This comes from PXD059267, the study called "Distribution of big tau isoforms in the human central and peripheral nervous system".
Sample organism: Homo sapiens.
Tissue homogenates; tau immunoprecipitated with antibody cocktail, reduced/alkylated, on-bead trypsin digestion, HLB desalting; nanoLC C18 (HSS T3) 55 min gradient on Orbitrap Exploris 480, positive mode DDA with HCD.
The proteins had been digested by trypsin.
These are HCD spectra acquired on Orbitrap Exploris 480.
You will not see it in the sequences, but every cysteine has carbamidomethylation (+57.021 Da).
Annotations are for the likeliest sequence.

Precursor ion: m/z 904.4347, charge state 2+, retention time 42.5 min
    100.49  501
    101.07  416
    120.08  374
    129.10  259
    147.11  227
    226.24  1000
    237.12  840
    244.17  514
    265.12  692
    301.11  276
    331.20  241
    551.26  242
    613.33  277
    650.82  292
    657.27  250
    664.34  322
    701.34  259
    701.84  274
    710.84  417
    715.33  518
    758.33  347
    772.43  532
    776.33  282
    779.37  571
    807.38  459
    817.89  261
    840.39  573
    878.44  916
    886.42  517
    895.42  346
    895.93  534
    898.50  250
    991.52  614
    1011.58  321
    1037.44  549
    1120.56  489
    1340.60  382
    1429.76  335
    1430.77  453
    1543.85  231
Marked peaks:
* 147.11 = y_1
* 1037.44 = y_9
* 129.10 = y_1-H2O
* 895.42 = prec-H2O 2+
* 895.93 = prec-NH3 2+
* 101.07 = immonium Q
Leading candidate: APQVYVLPPPAEEMTK and a calcium ion in place of two protons (+37.947 Da), position not fixed by the fragments - 0.35